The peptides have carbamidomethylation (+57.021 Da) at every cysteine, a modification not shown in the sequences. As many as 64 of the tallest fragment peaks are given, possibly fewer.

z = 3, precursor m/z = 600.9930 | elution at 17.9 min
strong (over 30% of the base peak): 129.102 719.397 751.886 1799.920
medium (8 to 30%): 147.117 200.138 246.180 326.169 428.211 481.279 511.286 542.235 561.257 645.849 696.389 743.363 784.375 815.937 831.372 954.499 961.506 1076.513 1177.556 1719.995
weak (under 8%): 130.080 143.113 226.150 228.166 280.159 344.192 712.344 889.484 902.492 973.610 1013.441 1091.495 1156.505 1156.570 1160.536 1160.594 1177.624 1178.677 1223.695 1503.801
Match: VAKPDITDNKDGTVTVK (99%)
PTMs: none; Chemical formula: C77H133N21O28; Calculated mass: 1799.9629 Da; Precursor mass error: -3.2 ppm; Share of listed intensity explained: 49%; Cleavages seen: 8 of 16; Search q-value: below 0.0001; Stretches of unproven order: V1-A2, P4-D5, T7-D8, D11-T15, V16-K17
Marked peaks: 129.102: y1-H2O+, 246.180: y2+, 326.169: int. PDI, 481.279: y9++, 511.286: b5+, 645.849: y12++, 719.397: y7+, 743.363: y14-NH3++, 751.886: y14++, 815.937: y15++, 954.499: b9+, 1160.594: y11-NH3+, 1177.624: y11+

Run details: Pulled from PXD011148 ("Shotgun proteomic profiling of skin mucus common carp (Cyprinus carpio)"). Species sampled: Cyprinus carpio. Mucus solubilized in urea/thiourea/CHAPS lysis buffer, sonicated; 1D SDS-PAGE, silver staining, in-gel trypsin digestion; nano-LC on a 25 cm PepMap C18 column, TripleTOF 5600+ with IDA library runs and SWATH quantification. Recorded for this sample: material: skin mucus; treatment: Ichthyophthirius multifiliis exposure by cohabitation; time: 1 day post-exposure; group: exposed 1 day. Digestion was done with trypsin. The mass spectrometer was TripleTOF 5600.